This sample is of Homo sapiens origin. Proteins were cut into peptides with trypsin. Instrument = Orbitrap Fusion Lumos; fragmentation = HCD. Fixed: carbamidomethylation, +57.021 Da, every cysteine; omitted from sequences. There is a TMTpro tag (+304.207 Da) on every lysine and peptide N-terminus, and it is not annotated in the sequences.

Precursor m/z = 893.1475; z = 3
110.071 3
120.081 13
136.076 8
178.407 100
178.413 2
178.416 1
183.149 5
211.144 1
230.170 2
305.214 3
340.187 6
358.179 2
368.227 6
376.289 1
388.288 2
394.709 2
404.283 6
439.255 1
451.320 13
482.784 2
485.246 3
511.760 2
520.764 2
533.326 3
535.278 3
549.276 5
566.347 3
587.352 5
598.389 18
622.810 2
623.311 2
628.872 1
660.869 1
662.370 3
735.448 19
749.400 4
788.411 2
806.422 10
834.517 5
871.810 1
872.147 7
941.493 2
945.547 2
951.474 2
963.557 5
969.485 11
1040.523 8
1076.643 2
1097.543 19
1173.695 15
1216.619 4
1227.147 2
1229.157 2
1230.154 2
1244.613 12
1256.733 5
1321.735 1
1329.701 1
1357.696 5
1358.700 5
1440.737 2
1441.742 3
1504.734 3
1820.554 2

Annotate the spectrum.
1097.543 b8
735.448 y3
598.389 y2
1173.695 y7
451.320 y1
120.081 F immonium
1244.613 b9
969.485 b6
806.422 b5
136.076 Y immonium
1040.523 b7
404.283 b1
368.227 y3(2+)
340.187 int PIE
1358.700 b10+i
1357.696 b10
587.352 y7(2+)
834.517 y4
183.149 int PI-CO
1256.733 y8-CH4SO
963.557 y5
1216.619 a9
749.400 b4
110.071 H immonium
533.326 b2
305.214 whole tag
1441.742 b11-CH4SO+i
1504.734 b11
662.370 b3
1076.643 y6
1440.737 b11-CH4SO
941.493 a6
945.547 y5-H2O
358.179 int IM(ox)P
788.411 b5-H2O
951.474 b6-H2O
1329.701 a10
439.255 int PIEV
628.872 y8-CH4SO(2+)
376.289 a1
660.869 y8(2+)
211.144 int PI
871.810 parent-CH4SO(3+)

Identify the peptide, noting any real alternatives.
{"VEESGYAGFIM(ox)PIEVHFK": "firm"}

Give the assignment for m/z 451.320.
What appears at m/z 451.320 is y1, namely the last residue (K), charge 1+.

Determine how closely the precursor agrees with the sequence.
Expected m/z 893.1446; deviation +3.3 ppm.

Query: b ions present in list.
b1, b2, b3, b4, b5, b6, b7, b8, b9, b10 and b11.